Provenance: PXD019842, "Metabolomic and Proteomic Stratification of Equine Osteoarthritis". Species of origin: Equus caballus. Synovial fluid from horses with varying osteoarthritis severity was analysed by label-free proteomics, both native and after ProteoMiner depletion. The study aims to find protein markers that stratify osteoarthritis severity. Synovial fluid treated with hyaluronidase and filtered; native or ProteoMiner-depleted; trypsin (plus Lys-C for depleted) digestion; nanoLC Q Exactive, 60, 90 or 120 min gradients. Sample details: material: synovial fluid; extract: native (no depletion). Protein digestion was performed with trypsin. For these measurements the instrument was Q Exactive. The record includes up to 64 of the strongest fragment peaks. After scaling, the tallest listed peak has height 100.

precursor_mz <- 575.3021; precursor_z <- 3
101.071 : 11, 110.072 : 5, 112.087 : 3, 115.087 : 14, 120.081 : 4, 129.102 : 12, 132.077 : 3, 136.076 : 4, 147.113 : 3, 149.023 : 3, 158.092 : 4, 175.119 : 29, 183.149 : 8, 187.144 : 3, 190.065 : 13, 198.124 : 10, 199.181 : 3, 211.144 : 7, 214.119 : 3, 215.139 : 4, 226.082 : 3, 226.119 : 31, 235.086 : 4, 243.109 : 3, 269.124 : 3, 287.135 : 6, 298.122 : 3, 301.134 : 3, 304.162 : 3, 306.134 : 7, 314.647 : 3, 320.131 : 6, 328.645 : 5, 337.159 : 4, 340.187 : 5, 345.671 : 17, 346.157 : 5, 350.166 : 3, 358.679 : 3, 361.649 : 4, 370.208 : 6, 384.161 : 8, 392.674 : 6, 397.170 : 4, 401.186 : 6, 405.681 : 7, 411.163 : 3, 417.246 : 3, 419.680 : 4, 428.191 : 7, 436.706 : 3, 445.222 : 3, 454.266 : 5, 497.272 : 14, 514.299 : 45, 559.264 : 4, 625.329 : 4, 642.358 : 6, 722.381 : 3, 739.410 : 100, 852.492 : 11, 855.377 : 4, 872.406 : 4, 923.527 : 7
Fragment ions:
175.119	y1
304.162	y2
417.246	y3
514.299	y4
642.358	y5
739.410	y6
370.208	y6^2
852.492	y7
923.527	y8
346.157	b2
445.222	b3
559.264	b4
337.159	b5^2
401.186	b6^2
872.406	b7
436.706	b7^2
158.092	y1-17
287.135	y2-17
497.272	y4-17
625.329	y5-17
722.381	y6-17
328.645	b5-17^2
392.674	b6-17^2
855.377	b7-17
190.065	a1
183.149	LP-28 internal
198.124	PQ-28 internal
211.144	LP internal
214.119	VN internal
226.119	PQ internal
243.109	NQ internal
340.187	PIE internal
428.191	NNQA internal
101.071	Imm-Q
112.087	Imm-R-17
Call: (cam)-C(cam)KVNNQALPQPIER
How sure: 65%
Could also be: C(cam)K(cam)VNNQALPQPIER 5%; another sequence or form 30%
The fragments leave the site open.
Measured neutral mass: 1722.884 Da